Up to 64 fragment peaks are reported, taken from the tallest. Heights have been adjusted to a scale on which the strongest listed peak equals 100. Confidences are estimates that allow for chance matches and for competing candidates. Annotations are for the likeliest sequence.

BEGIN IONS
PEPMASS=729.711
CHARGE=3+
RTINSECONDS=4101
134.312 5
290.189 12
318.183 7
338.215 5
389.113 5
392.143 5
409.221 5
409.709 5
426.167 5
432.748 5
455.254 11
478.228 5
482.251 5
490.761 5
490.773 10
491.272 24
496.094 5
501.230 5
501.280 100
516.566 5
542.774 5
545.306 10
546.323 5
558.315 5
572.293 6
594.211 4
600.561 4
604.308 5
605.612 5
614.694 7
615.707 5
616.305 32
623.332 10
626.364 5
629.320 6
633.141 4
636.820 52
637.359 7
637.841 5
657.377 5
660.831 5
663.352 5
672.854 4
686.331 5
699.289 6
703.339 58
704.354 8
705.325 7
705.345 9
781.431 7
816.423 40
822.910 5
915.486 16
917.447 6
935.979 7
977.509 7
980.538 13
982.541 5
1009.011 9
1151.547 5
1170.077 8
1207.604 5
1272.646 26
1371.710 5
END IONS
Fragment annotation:
501.28: y4
616.31: y5
703.34: y6
816.42: y7
915.49: y8
1207.60: y10
604.31: y10++
1009.01: y17++
318.18: b2
545.31: b4
781.43: b6
455.25: b7++
980.54: b8
490.77: b8++
572.29: b9++
1272.65: b10
636.82: b10++
1371.71: b11
626.36: b5-H2O
482.25: b8-NH3++
290.19: a2
Peptide call: (cam)-LFNLVHQAYEVLSDPQTR, probability 75%

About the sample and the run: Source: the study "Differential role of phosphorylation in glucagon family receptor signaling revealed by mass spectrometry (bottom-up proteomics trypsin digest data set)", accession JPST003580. Sample origin: Homo sapiens. Recorded for this sample: strain: FreeStyle 293-F; material: cells; treatment: glucagon (1-29); dose: 1 µM; time: 10 min. Proteolytic enzyme: trypsin.